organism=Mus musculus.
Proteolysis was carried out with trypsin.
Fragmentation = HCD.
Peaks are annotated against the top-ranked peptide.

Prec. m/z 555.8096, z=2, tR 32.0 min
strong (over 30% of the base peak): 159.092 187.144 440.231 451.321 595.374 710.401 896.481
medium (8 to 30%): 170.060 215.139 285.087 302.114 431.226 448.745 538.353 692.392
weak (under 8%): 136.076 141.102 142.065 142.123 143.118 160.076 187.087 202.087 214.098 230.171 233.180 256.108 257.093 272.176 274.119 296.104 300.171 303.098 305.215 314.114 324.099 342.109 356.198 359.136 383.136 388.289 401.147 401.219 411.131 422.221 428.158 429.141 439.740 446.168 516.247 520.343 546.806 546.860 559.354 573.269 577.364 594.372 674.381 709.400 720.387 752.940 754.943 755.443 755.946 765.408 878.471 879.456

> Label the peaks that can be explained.
451.321 -> y_1, 538.353 -> y_2, 595.374 -> y_3, 710.401 -> y_4, 896.481 -> y_5, 448.745 -> y_5++, 215.139 -> b_2, 401.219 -> b_3, 516.247 -> b_4, 573.269 -> b_5, 520.343 -> y_2-H2O, 577.364 -> y_3-H2O, 692.392 -> y_4-H2O, 878.471 -> y_5-H2O, 879.456 -> y_5-NH3, 439.740 -> y_5-H2O++, 440.231 -> y_5-NH3++, 187.144 -> a_2, 546.806 -> prec-H2O++, 272.176 -> internal IW-CO, 274.119 -> internal WD-CO, 300.171 -> internal IW, 302.114 -> internal WD, 359.136 -> internal WDG, 446.168 -> internal WDGS, 159.092 -> immonium W, 305.215 -> tag ion

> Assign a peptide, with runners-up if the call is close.
TIWDGSK(+304.21)
P(correct): 95%